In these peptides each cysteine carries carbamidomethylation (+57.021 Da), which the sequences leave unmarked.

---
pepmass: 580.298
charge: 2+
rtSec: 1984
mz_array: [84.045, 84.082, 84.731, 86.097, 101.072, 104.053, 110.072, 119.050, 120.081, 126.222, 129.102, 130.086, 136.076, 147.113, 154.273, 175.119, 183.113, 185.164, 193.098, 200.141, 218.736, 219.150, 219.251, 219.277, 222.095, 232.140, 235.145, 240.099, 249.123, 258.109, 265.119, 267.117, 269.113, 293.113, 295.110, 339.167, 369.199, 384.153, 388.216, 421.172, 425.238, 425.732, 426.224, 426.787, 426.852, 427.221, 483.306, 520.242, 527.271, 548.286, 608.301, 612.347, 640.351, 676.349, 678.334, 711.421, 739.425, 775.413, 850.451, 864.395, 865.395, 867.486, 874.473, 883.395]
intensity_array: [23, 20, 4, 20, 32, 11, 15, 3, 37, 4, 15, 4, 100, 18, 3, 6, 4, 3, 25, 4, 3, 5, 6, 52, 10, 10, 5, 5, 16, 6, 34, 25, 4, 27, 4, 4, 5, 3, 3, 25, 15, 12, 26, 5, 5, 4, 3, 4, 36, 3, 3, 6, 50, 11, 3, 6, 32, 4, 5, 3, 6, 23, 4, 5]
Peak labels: [(84.045, "immonium E-H2O"), (86.097, "immonium L/I"), (101.072, "immonium Q"), (110.072, "immonium H"), (136.076, "immonium Y"), (175.119, "y1"), (232.140, "y2"), (240.099, "internal EQ-H2O"), (258.109, "internal EQ"), (265.119, "a2"), (293.113, "b2"), (369.199, "y3"), (421.172, "b3"), (425.238, "y8-H2O²⁺"), (425.732, "y8-NH3²⁺"), (426.224, "y4"), (520.242, "b4"), (527.271, "y5"), (640.351, "y6"), (739.425, "y7"), (850.451, "y8-NH3"), (867.486, "y8")]
Match: YEQVLTGHGR (confident, 99%)
Calculated mass: 1158.5782 Da
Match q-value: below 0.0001
Protein match: Transient receptor potential cation channel protein painless (pain, Q9W0Y6)
Precursor neutral mass: 1158.581 Da
Order not fixed by the main ion series: Y1-E2

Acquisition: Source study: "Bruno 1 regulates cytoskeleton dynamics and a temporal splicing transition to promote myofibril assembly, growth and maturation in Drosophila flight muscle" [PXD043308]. The biological source of the sample is Drosophila melanogaster. Conditions of this sample: material: flight muscle. The proteins were cleaved with trypsin. MS2 spectra: HCD, acquired on Q Exactive HF.